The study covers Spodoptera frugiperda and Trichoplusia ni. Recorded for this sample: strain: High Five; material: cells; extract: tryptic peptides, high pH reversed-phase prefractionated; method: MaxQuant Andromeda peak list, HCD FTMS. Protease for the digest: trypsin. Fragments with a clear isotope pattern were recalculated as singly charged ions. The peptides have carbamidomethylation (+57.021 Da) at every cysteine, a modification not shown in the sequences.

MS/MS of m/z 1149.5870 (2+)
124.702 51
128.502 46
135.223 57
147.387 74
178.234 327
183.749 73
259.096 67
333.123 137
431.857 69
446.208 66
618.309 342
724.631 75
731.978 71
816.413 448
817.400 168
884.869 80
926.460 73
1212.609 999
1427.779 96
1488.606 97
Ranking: {"ANM(+15.99)IAQNLTIPALDPTPSEASK": "60%", "other": "40%"}
Peaks accounted for:
* 333.12 = b3
* 446.21 = b4
* 618.31 = y6
* 816.41 = y8
* 1212.61 = y12